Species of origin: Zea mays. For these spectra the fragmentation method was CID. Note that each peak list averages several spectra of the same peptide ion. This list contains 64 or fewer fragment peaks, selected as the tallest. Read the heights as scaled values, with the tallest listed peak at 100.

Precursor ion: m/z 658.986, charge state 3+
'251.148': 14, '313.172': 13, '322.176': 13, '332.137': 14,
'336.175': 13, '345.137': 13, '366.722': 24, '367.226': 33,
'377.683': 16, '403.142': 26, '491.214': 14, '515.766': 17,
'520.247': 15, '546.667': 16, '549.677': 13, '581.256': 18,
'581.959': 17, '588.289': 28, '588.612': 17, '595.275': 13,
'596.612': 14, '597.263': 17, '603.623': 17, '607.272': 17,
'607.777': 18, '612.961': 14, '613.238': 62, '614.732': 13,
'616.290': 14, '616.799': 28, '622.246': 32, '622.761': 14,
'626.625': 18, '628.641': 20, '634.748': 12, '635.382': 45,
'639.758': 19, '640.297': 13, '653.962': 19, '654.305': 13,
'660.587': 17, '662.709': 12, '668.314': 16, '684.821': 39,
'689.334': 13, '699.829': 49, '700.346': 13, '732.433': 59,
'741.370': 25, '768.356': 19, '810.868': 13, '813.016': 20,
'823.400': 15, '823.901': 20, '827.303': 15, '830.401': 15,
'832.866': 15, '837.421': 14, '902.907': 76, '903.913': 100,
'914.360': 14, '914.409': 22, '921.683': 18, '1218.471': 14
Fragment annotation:
* 635.382 = y5
* 732.433 = y6
* 366.722 = y6 2+
* 616.290 = y10 2+
* 684.821 = y11 2+
* 741.370 = y12 2+
* 902.907 = y14 2+
* 607.272 = b5
* 622.246 = b10 2+
* 607.777 = y10-NH3 2+
* 613.238 = b10-H2O 2+
Matches:
  GLC(cam)YLHHDC(cam)SPPILHR (90%)
Modifications: carbamidomethylation on C3 and carbamidomethylation on C9 | Elemental formula: C86H131N27O23S2 | Share of listed intensity explained: 29% | Bonds covered: 6 of 15